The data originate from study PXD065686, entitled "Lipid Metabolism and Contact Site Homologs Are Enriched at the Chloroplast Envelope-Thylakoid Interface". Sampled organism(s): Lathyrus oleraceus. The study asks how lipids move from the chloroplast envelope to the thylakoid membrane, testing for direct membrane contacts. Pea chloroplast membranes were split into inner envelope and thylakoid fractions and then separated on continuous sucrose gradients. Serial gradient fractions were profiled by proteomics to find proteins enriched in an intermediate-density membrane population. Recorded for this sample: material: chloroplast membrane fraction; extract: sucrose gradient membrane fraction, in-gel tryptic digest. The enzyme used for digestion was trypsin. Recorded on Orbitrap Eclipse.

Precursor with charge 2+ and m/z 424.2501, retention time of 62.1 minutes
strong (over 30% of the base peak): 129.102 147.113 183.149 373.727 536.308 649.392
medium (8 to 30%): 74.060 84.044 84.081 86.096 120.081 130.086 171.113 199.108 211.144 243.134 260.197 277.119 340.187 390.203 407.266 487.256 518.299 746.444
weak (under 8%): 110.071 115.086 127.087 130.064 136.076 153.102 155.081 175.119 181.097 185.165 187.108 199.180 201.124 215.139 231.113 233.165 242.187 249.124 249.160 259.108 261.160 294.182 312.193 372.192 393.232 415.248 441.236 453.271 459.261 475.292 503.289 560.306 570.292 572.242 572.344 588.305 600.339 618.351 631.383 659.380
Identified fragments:
y6²⁺: 373.727
y5: 649.392
y4: 536.308
PL-CO internal: 183.149
y1: 147.113
y1-H2O: 129.102
a2: 171.113
PLEF internal: 487.256
y1-NH3: 130.086
y3: 407.266
y6: 746.444
L/I immonium: 86.096
PLE internal: 340.187
K-NH3 immonium: 84.081
LEF internal: 390.203
y2: 260.197
LE internal: 243.134
PL internal: 211.144
E-H2O immonium: 84.044
F immonium: 120.081
a1: 74.060
y4-H2O: 518.299
b2: 199.108
EF internal: 277.119
b4: 441.236
PLEFL internal: 600.339
FL-CO internal: 233.165
b3-H2O: 294.182
LE-CO internal: 215.139
EF-CO internal: 249.124
b2-H2O: 181.097
b5-H2O: 570.292
LEFL internal: 503.289
y2-H2O: 242.187
EF-H2O internal: 259.108
b5: 588.305
b3: 312.193
precursor-H2O²⁺: 415.248
a5: 560.306
LEF-H2O internal: 372.192
y5-H2O: 631.383
FL internal: 261.160
Leading candidate: TPLEFLK
ID confidence: 0.99
Calculated monoisotopic mass: 846.4851 Da
Error: +0.6 ppm
Precursor neutral mass: 846.486 Da
Order not fixed by the main ion series: none